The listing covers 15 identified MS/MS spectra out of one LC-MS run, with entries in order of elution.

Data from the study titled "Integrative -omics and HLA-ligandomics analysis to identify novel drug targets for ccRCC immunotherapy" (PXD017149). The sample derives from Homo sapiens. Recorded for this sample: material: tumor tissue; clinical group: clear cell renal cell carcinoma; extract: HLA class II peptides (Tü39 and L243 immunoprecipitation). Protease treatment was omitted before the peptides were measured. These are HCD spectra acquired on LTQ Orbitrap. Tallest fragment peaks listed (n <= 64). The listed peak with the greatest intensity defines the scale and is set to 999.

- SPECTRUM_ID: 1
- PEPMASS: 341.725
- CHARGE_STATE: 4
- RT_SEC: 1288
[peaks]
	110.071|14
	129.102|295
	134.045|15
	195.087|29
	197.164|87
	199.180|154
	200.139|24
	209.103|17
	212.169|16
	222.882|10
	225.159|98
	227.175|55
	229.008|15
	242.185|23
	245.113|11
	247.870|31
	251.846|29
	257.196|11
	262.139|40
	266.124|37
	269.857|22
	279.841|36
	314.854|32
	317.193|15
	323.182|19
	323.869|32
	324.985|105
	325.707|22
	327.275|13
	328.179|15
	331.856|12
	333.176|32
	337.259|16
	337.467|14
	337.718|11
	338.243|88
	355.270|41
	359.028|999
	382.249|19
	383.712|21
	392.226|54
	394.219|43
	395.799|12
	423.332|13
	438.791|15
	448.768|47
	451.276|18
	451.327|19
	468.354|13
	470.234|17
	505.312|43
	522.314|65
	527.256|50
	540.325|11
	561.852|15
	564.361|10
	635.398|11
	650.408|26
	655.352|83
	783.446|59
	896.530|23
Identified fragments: 110.071 [imm. H], 134.045 [y1], 225.159 [b2-17], 242.185 [b2], 245.113 [y2-17], 262.139 [y2], 266.124 [internal-GHA], 323.182 [internal-KGH], 327.275 [a3], 328.179 [y6^2+], 333.176 [y3], 337.259 [b3-18], 337.467 [p-17^4+], 337.718 [p-17^4+ M+1], 338.243 [b3-17], 355.270 [b3], 383.712 [y7-17^2+], 392.226 [y7^2+], 394.219 [internal-KGHA], 448.768 [y8^2+], 451.276 [internal-KKGH], 451.327 [b4-17], 468.354 [b4], 470.234 [y4], 505.312 [y9^2+], 527.256 [y5], 561.852 [y10^2+], 655.352 [y6], 783.446 [y7], 896.530 [y8]
Peptide call: KIIIIKKGHAKD
Match probability: 0.99
Other contenders: none close
Theoretical neutral mass: 1362.8711 Da; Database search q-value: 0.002; Residues whose order the peaks leave open: K1-I2

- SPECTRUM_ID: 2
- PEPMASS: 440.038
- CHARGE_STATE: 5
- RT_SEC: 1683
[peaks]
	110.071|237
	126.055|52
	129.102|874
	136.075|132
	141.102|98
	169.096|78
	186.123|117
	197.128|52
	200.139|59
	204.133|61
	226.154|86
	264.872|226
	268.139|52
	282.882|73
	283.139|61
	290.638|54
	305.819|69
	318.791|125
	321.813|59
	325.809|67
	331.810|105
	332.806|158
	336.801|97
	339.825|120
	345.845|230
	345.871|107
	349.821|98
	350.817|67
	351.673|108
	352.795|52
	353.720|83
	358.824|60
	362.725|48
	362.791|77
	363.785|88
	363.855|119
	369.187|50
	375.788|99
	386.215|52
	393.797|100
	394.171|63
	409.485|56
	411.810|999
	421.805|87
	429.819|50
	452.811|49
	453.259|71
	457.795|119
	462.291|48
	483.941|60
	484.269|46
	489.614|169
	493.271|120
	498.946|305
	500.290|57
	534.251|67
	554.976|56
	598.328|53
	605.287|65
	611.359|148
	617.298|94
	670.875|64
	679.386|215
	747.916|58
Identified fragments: 110.071 [imm. H], 136.075 [imm. Y], 268.139 [b2-17], 351.673 [y7^2+], 353.720 [b6-18^2+], 362.725 [b6^2+], 369.187 [b3-17], 386.215 [b3], 453.259 [b11^3+], 498.946 [b12^3+], 534.251 [y5], 554.976 [b14^3+], 605.287 [y6], 611.359 [b5], 670.875 [b11-17^2+], 679.386 [b11^2+], 747.916 [b12^2+]
Peptide call: QRTPKIQVYSRHPAENGKS
Match probability: 0.90
Other contenders: none close
Theoretical neutral mass: 2195.1559 Da; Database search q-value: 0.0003; Residues whose order the peaks leave open: Q1-T3, P4-K5, Q7-R11, E15-S19

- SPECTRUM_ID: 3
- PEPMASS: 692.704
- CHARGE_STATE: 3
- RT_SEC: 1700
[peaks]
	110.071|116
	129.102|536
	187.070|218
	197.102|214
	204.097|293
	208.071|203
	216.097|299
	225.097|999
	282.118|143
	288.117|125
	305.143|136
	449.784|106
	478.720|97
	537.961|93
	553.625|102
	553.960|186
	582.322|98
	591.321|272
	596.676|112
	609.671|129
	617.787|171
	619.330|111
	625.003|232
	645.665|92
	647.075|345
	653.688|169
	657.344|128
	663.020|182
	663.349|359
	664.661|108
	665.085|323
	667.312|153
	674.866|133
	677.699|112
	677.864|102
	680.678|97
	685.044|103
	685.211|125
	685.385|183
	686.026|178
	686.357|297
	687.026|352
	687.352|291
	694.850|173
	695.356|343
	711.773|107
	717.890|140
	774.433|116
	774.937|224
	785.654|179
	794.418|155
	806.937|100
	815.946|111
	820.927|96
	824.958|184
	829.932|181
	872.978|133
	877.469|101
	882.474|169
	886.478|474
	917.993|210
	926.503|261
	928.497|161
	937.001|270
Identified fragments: 110.071 [imm. H], 187.070 [y2-17], 197.102 [a2], 204.097 [y2], 216.097 [internal-GSA], 225.097 [b2], 282.118 [b3], 288.117 [y3-17], 305.143 [y3], 667.312 [b7], 687.026 [p-17^3+], 794.418 [b16^2+], 820.927 [b17-18^2+], 829.932 [b17^2+], 877.469 [b18-18^2+], 886.478 [b18^2+], 917.993 [y19-17^2+], 926.503 [y19^2+], 937.001 [b19^2+]
Peptide call: SHGSAQVKGHGKKVADALTNA
Match probability: 0.90
Other contenders: none close
Theoretical neutral mass: 2075.0872 Da; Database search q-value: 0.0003; Residues whose order the peaks leave open: S1-H2, S4-V7, K8-D16, N20-A21

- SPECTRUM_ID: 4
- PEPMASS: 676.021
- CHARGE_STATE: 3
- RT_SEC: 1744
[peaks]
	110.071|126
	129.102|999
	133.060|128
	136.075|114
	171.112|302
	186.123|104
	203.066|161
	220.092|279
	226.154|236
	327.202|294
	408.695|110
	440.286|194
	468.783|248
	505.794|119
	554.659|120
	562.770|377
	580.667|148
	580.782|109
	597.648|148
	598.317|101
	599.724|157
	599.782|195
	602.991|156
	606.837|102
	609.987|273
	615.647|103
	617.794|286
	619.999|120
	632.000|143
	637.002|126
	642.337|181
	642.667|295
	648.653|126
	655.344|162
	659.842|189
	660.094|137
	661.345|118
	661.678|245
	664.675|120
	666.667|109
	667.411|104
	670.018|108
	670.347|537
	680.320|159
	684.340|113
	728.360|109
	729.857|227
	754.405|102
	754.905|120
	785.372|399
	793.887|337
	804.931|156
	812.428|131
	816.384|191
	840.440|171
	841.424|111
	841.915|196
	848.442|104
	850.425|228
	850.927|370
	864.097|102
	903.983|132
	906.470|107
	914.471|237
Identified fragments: 110.071 [imm. H], 133.060 [y1], 136.075 [imm. Y], 171.112 [a2], 203.066 [y2-17], 220.092 [y2], 327.202 [b3], 408.695 [y8^2+], 440.286 [b4], 609.987 [y16^3+], 642.337 [y17^3+], 642.667 [y17^3+ M+1], 667.411 [b6], 670.018 [p-18^3+], 670.347 [p-17^3+], 680.320 [y12^2+], 729.857 [y13^2+], 754.405 [b13^2+], 754.905 [b13^2+ M+1], 785.372 [y14-17^2+], 793.887 [y14^2+], 816.384 [y8], 841.424 [y15-18^2+], 841.915 [y15-17^2+], 850.425 [y15^2+], 850.927 [y15^2+ M+1], 903.983 [b16^2+], 914.471 [y16^2+]
Peptide call: TPKIQVYSRHPAENGKSN
Match probability: 0.99
Other contenders: none close
Theoretical neutral mass: 2025.0392 Da; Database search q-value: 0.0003; Residues whose order the peaks leave open: Y7-H10, P11-E13, N14-K16

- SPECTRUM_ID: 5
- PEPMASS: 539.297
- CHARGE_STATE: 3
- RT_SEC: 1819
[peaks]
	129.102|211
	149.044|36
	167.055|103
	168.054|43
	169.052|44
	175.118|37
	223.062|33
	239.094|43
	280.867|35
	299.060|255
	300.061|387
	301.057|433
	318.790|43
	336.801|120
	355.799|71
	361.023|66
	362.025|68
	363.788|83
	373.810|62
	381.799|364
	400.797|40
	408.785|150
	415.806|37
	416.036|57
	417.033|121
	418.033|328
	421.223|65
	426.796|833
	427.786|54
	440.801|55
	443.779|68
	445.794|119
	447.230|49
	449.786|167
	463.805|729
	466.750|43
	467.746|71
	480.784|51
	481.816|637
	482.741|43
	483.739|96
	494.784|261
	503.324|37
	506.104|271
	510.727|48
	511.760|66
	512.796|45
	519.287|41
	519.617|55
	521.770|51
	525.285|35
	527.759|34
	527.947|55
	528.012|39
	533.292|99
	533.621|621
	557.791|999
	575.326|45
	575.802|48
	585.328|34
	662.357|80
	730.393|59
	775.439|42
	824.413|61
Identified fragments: 175.118 [y1], 421.223 [b6^2+], 447.230 [y4], 533.292 [p-18^3+], 533.621 [p-17^3+], 575.326 [y5], 585.328 [b9^2+], 662.357 [y6], 775.439 [y7], 824.413 [b6-17]
Peptide call: NRRVWELSKANSR
Match probability: 0.90
Other contenders: none close
Theoretical neutral mass: 1614.8703 Da; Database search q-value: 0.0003; Residues whose order the peaks leave open: N1-E6, A10-S12

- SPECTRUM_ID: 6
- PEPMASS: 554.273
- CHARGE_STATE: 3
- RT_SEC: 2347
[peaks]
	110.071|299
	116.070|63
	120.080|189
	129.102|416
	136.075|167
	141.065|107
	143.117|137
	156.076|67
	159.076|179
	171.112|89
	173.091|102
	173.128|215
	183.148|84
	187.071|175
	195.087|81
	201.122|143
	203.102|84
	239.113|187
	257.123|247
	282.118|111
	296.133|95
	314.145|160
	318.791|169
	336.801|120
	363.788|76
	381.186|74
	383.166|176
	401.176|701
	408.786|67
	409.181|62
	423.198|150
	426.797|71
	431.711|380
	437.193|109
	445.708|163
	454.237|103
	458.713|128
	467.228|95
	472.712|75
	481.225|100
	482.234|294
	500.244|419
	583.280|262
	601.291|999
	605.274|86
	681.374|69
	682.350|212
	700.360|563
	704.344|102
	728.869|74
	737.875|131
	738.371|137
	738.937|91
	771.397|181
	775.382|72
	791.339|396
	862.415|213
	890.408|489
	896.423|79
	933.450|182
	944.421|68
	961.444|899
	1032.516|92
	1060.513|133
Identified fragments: 110.071 [imm. H], 136.075 [imm. Y], 143.117 [internal-VA-28], 159.076 [a2], 171.112 [internal-VA], 173.128 [internal-VT-28], 187.071 [b2], 195.087 [internal-GH], 201.122 [internal-VT], 239.113 [y2-18], 257.123 [y2], 282.118 [internal-SGH], 296.133 [y3-18], 314.145 [y3], 381.186 [internal-VSGH], 383.166 [y4-18], 401.176 [y4], 437.193 [b8-17^2+], 445.708 [b8^2+], 454.237 [y13^3+], 472.712 [b9-17^2+], 481.225 [b9^2+], 482.234 [y5-18], 500.244 [y5], 583.280 [y6-18], 601.291 [y6], 682.350 [y7-18], 700.360 [y7], 728.869 [y14-18^2+], 737.875 [y14^2+], 738.371 [y14^2+ M+1], 771.397 [y8], 791.339 [b7], 862.415 [a8], 890.408 [b8], 933.450 [a9], 944.421 [b9-17], 961.444 [b9], 1032.516 [a10], 1060.513 [b10]
Peptide call: GENYRGNVAVTVSGHT
Match probability: 0.99
Other contenders: none close
Theoretical neutral mass: 1659.7965 Da; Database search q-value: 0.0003; Residues whose order the peaks leave open: G1-E2, Y4-N7, H15-T16

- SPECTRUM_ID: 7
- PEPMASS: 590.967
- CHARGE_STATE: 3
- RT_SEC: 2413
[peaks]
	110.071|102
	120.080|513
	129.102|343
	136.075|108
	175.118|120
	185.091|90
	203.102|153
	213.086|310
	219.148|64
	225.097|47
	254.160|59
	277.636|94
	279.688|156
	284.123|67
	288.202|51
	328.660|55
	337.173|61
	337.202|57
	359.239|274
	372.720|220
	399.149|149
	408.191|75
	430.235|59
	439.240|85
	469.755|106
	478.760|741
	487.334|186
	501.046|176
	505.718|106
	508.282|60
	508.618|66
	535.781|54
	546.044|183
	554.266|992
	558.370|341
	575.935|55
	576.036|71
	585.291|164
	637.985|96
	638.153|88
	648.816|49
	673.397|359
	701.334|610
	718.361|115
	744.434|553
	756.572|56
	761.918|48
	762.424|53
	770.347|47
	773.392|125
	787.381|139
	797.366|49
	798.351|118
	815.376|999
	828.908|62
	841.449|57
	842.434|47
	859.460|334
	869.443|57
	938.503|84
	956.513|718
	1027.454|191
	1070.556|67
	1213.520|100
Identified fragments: 120.080 [imm. F], 175.118 [y1], 185.091 [internal-PD-28], 213.086 [internal-PD], 254.160 [b2], 277.636 [b5^2+], 279.688 [y5^2+], 284.123 [internal-PDA], 288.202 [y2], 337.202 [y6^2+], 359.239 [y3], 372.720 [y7^2+], 399.149 [internal-PDAD], 408.191 [b7^2+], 430.235 [y8^2+], 439.240 [b4], 469.755 [y9-18^2+], 478.760 [y9^2+], 487.334 [y4], 505.718 [b9-17^2+], 535.781 [y10^2+], 554.266 [b5], 558.370 [y5], 585.291 [p-17^3+], 673.397 [y6], 701.334 [b6], 744.434 [y7], 787.381 [a7], 797.366 [b7-18], 798.351 [b7-17], 815.376 [b7], 841.449 [y8-18], 842.434 [y8-17], 859.460 [y8], 938.503 [y9-18], 956.513 [y9], 1027.454 [b9], 1070.556 [y10], 1213.520 [b11]
Peptide call: RPANDFNPDADAKALR
Match probability: 0.99
Other contenders: none close
Theoretical neutral mass: 1769.8809 Da; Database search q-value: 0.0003; Residues whose order the peaks leave open: R1-P2, A3-N4

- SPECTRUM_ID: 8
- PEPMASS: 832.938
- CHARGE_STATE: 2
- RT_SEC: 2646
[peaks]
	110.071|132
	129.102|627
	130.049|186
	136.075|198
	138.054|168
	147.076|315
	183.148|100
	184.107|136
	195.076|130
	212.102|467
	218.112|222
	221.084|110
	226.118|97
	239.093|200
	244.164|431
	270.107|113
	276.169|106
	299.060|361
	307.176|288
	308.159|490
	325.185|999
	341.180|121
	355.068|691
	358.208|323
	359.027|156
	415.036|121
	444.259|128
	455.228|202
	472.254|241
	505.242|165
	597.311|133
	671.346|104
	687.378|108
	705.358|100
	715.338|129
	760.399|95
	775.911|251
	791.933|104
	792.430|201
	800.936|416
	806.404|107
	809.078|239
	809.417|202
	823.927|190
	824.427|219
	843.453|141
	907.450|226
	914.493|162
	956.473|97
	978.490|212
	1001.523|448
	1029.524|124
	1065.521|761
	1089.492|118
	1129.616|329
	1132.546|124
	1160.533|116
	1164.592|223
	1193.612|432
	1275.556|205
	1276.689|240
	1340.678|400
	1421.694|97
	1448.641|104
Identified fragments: 129.102 [y1-18], 184.107 [a2], 195.076 [b2-17], 212.102 [b2], 244.164 [y2], 276.169 [internal-FK], 307.176 [b3-18], 308.159 [b3-17], 325.185 [b3], 341.180 [y3-17], 358.208 [y3], 444.259 [a4], 455.228 [b4-17], 472.254 [b4], 505.242 [y4], 597.311 [y11^2+], 687.378 [b6], 705.358 [y6], 775.911 [y14^2+], 800.936 [p-64^2+], 806.404 [y7], 823.927 [p-18^2+], 824.427 [p-17^2+], 843.453 [y8-64], 907.450 [y8], 914.493 [y9-64], 978.490 [y9], 1001.523 [y10-64], 1065.521 [y10], 1129.616 [y11-64], 1193.612 [y11], 1276.689 [y12-64], 1340.678 [y12], 1421.694 [b13]
Peptide call: NPLFKSATTTVM(+15.99)NPK
Match probability: 0.99
Other contenders: none close
Theoretical neutral mass: 1663.8603 Da; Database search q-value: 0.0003; Residues whose order the peaks leave open: T10-V11, P14-K15

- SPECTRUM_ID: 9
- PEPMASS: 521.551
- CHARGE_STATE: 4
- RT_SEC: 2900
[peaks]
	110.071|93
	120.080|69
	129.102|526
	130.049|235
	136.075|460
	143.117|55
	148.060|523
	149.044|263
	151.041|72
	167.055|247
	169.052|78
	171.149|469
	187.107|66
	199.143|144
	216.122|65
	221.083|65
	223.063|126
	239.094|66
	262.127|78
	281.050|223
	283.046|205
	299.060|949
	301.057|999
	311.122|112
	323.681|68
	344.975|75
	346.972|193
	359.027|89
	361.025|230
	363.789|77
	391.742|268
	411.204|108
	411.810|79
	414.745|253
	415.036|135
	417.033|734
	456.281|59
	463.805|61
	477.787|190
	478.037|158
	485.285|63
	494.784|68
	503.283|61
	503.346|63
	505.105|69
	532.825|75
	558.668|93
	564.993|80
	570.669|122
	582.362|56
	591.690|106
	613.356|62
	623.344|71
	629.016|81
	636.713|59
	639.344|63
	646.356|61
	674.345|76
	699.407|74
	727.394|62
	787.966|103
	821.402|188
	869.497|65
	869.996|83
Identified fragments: 110.071 [imm. H], 130.049 [y1-18], 136.075 [imm. Y], 148.060 [y1], 171.149 [a2], 199.143 [b2], 311.122 [y2], 411.204 [y7^2+], 456.281 [b4], 558.668 [b15^3+], 591.690 [b16^3+], 629.016 [y16^3+], 674.345 [internal-PAKDVY], 821.402 [y7]
Peptide call: VVKEITIHTKLPAKDVYE
Match probability: 0.90
Other contenders: none close
Theoretical neutral mass: 2082.1725 Da; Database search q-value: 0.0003; Residues whose order the peaks leave open: K3-E4, I5-L11, P12-D15

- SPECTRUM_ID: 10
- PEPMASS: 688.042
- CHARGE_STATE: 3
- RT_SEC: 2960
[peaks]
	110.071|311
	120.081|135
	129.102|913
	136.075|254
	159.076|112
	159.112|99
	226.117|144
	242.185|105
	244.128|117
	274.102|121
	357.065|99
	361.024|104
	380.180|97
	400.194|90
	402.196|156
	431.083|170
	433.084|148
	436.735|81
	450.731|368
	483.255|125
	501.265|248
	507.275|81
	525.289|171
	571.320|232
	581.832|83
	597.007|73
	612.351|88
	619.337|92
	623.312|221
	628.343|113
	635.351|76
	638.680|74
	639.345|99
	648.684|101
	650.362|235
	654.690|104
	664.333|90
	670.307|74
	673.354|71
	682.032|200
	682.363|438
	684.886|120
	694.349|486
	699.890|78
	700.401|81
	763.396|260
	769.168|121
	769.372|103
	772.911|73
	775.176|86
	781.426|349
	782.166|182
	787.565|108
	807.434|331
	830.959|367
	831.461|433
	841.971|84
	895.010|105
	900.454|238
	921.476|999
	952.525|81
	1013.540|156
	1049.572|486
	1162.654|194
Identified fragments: 110.071 [imm. H], 136.075 [imm. Y], 159.076 [b2], 242.185 [internal-LK], 244.128 [internal-DK], 274.102 [b3], 380.180 [y3], 400.194 [internal-YVH], 402.196 [b4], 450.731 [b8^2+], 483.255 [b5-18], 501.265 [b5], 507.275 [b9^2+], 525.289 [y9^2+], 571.320 [b10^2+], 581.832 [y10^2+], 597.007 [y15^3+], 619.337 [b11-18^2+], 623.312 [y5], 628.343 [b11^2+], 635.351 [y16^3+], 650.362 [y11^2+], 664.333 [b6], 682.032 [p-18^3+], 682.363 [p-17^3+], 684.886 [b12^2+], 694.349 [y6], 699.890 [y12^2+], 763.396 [b7], 772.911 [y13-17^2+], 781.426 [y13^2+], 807.434 [y7], 830.959 [y14^2+], 831.461 [y14^2+ M+1], 841.971 [b15^2+], 895.010 [y15^2+], 900.454 [b8], 921.476 [y8], 952.525 [y16^2+], 1013.540 [b9], 1049.572 [y9], 1162.654 [y10]
Peptide call: TGDKVYVHLKNLASRPYT
Match probability: 0.99
Other contenders: none close
Theoretical neutral mass: 2061.1007 Da; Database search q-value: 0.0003; Residues whose order the peaks leave open: T1-G2, S14-R15, P16-T18

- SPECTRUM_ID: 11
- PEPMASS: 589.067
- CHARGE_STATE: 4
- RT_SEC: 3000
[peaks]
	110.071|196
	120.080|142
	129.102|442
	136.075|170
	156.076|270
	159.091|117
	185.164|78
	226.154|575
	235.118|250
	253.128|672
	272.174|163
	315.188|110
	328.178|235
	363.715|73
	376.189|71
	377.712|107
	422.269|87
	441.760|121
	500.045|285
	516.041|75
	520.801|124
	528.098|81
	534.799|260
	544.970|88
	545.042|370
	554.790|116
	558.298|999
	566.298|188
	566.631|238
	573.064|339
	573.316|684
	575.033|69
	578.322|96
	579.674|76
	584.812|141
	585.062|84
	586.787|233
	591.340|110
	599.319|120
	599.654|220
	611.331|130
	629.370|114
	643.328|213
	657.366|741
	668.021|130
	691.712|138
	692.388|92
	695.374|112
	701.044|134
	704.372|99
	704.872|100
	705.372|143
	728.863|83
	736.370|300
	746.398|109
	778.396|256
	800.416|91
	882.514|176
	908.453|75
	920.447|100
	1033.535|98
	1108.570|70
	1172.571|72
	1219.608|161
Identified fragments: 110.071 [imm. H], 156.076 [y1], 159.091 [imm. W], 226.154 [internal-PK], 235.118 [y2-18], 253.128 [y2], 377.712 [b7^2+], 441.760 [b8^2+], 534.799 [b9^2+], 554.790 [y10-64^2+], 558.298 [b5], 566.298 [y14^3+], 566.631 [y14^3+ M+1], 573.064 [p-64^4+], 573.316 [p-64^4+ M+1], 584.812 [p-17^4+], 585.062 [p-17^4+ M+1], 586.787 [y10^2+], 591.340 [b10^2+], 599.319 [y15^3+], 599.654 [y15^3+ M+1], 611.331 [y11-64^2+], 629.370 [a6], 643.328 [y11^2+], 657.366 [b6], 668.021 [b17^3+], 701.044 [b18^3+], 704.372 [y12-64^2+], 704.872 [y12-64^2+ M+1], 705.372 [y12-64^2+ M+2], 736.370 [y12^2+], 800.416 [y13^2+], 882.514 [b8], 908.453 [y8-64], 1108.570 [y10-64], 1172.571 [y10]
Peptide call: RKGTDVPKWISIM(+15.99)TERSVPH
Match probability: 0.90
Other contenders: none close
Theoretical neutral mass: 2352.2372 Da; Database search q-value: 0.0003; Residues whose order the peaks leave open: R1-D5, S11-S17

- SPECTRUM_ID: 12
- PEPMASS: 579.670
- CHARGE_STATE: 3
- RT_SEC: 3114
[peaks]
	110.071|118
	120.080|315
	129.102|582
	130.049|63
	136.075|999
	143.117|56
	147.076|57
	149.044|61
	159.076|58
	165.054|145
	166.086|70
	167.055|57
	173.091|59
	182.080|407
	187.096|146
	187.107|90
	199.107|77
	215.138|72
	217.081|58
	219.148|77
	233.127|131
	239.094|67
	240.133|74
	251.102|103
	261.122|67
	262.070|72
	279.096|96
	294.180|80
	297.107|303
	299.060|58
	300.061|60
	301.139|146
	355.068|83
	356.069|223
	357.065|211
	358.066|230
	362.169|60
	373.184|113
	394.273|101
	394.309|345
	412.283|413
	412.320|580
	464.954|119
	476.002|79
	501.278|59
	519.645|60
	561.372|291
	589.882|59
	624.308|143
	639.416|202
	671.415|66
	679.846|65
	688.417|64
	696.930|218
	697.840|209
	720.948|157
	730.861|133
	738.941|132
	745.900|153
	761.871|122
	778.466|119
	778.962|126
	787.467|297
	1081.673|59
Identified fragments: 136.075 [imm. Y], 182.080 [y1], 233.127 [a2], 261.122 [b2], 279.096 [y2-18], 297.107 [y2], 362.169 [b3], 671.415 [b12^2+], 688.417 [y12^2+], 720.948 [b13^2+], 738.941 [y13^2+], 778.466 [b14^2+], 778.962 [b14^2+ M+1], 787.467 [y14^2+]
Peptide call: YPTIKILKKGQAVDY
Match probability: 0.90
Other contenders: none close
Theoretical neutral mass: 1735.9873 Da; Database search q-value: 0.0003; Residues whose order the peaks leave open: I4-A12

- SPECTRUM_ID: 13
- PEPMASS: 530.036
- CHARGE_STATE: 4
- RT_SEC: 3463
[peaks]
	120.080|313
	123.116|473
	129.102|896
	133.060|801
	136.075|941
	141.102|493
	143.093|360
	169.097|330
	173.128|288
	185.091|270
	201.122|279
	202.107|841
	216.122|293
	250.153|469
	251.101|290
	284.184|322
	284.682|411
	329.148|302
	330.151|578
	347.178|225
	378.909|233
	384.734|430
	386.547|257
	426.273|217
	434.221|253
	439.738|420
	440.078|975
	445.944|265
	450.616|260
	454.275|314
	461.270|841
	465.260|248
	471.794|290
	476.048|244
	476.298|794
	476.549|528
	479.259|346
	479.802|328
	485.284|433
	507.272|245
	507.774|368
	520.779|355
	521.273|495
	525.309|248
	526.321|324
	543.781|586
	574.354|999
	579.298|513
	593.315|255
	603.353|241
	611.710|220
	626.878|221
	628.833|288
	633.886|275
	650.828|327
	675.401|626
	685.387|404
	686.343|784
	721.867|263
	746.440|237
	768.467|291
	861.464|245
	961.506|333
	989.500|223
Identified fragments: 133.060 [y1], 136.075 [imm. Y], 141.102 [a2], 169.097 [b2], 454.275 [internal-PSLR], 461.270 [y4], 525.309 [b5], 574.354 [y5], 579.298 [b10^2+], 628.833 [b11^2+], 675.401 [y6], 686.343 [b12^2+], 721.867 [b13^2+], 746.440 [y7], 861.464 [y8]
Peptide call: APSLRPKDYEVDATLKSLN
Match probability: 0.99
Other contenders: none close
Theoretical neutral mass: 2116.1164 Da; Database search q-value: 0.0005; Residues whose order the peaks leave open: A1-P2, S3-R5, P6-E10, K16-L18

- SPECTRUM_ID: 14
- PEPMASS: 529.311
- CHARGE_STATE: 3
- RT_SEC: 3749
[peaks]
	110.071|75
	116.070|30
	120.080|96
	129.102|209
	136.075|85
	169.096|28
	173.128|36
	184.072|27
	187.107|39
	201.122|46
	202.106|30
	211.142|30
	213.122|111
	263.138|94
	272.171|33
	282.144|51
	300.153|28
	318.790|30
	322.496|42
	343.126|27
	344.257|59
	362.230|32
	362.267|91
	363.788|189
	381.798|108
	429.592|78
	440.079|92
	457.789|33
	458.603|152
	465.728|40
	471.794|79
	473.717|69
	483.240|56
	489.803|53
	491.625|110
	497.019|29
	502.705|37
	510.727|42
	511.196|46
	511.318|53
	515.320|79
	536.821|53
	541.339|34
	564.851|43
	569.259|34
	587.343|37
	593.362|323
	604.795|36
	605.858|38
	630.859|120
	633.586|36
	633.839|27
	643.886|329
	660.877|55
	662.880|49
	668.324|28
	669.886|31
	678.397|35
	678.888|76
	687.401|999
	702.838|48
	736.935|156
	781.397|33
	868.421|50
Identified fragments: 120.080 [imm. F], 169.096 [internal-VS-18], 187.107 [internal-VS], 213.122 [b2], 282.144 [b3-18], 300.153 [b3], 429.592 [y11^3+], 458.603 [y12^3+], 491.625 [y13^3+], 515.320 [y8^2+], 564.851 [y9^2+], 593.362 [y10^2+], 643.886 [y11^2+], 678.397 [y12-18^2+], 678.888 [y12-17^2+], 687.401 [y12^2+], 736.935 [y13^2+]
Peptide call: (+42.01)-AVSTGVKVPRNFRL
Match probability: 0.90
Other contenders: none close
Theoretical neutral mass: 1584.9100 Da; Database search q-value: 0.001; Residues whose order the peaks leave open: K7-L14

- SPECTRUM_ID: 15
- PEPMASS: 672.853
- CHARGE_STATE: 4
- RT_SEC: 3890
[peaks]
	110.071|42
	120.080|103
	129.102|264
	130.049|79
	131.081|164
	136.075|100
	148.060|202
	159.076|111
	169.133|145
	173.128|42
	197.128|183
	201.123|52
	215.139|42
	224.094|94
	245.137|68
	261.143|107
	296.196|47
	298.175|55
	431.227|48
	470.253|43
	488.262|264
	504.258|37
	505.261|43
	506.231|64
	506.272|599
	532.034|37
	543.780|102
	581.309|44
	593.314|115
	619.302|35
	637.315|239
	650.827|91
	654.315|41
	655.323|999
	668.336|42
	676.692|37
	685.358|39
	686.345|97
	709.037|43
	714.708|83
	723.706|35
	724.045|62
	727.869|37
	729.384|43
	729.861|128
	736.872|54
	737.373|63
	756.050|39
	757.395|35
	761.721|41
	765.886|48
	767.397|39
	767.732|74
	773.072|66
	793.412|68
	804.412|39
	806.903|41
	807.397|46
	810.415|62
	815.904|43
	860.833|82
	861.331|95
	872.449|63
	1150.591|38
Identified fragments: 130.049 [y1-18], 131.081 [a2], 136.075 [imm. Y], 148.060 [y1], 159.076 [b2], 261.143 [y2], 729.384 [b20^3+], 729.861 [b13^2+], 767.397 [b21^3+], 767.732 [b21^3+ M+1], 806.903 [b15-18^2+], 807.397 [b15-17^2+], 815.904 [b15^2+], 872.449 [b16^2+], 1150.591 [b21^2+]
Peptide call: SAPSLRPKDYEVDATLKSLNNQIE
Match probability: 0.90
Other contenders: none close
Theoretical neutral mass: 2687.3766 Da; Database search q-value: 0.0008; Residues whose order the peaks leave open: S1-A2, P3-D13, A14-T15, K17-N20